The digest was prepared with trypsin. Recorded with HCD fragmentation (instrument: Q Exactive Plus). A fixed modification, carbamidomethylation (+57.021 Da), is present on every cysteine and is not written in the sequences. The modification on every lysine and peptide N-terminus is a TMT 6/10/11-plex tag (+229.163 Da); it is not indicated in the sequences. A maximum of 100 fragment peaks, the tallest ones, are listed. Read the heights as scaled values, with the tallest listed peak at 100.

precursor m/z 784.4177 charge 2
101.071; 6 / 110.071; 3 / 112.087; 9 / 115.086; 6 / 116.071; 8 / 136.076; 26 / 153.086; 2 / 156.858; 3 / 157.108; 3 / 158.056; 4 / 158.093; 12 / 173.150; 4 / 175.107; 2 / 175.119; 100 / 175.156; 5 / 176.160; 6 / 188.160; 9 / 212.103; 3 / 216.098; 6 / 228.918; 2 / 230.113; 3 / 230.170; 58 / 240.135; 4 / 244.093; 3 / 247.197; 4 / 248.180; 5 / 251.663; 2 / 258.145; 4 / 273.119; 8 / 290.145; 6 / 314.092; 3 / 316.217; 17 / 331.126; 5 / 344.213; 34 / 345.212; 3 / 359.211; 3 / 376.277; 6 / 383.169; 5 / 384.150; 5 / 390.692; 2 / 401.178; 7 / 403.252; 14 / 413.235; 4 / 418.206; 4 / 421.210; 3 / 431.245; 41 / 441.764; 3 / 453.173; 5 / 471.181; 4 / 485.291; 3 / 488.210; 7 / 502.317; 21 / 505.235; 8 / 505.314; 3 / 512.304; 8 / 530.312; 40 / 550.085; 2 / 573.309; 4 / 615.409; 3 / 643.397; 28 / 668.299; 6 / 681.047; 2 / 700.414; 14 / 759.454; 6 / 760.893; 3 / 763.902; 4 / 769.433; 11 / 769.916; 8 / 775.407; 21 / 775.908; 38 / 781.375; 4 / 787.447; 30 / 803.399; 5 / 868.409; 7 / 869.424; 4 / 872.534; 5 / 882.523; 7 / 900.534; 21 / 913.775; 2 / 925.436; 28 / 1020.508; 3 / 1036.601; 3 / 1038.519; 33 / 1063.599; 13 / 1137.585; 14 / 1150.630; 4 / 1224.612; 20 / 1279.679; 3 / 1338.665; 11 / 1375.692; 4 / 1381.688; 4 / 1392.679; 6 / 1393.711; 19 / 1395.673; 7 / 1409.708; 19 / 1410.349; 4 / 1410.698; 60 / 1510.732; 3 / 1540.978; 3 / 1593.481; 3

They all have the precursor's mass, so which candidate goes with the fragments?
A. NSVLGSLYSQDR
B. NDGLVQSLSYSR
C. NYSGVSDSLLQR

Best fit: A

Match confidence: secure
Peak labels:
immonium Q: 101.07
immonium R-NH3: 112.09
immonium Y: 136.08
y1-H2O+: 157.11
y1-NH3+: 158.09
y1+: 175.12
SQ internal: 216.10
intact tag: 230.17
LGS-H2O internal: 240.14
QD internal: 244.09
LGS internal: 258.15
y2-NH3+: 273.12
y2+: 290.15
a1+: 316.22
SQD internal: 331.13
b1+: 344.21
y3-NH3+: 401.18
a2+: 403.25
b2-H2O+: 413.24
y3+: 418.21
GSLY internal: 421.21
b2+: 431.25
y4-NH3+: 488.21
a3+: 502.32
y4+: 505.24
b3-H2O+: 512.30
b3+: 530.31
b4+: 643.40
y5+: 668.30
b5+: 700.41
a6+: 759.45
b6-H2O+: 769.43
prec-H2O++: 775.41
prec-NH3++: 775.91
y6+: 781.38
b6+: 787.45
y7+: 868.41
a7+: 872.53
b7-H2O+: 882.52
b7+: 900.53
y8+: 925.44
y9-H2O+: 1020.51
y9+: 1038.52
b8+: 1063.60
y10+: 1137.59
b9+: 1150.63
y11+: 1224.61
b11-H2O+: 1375.69
b11+: 1393.71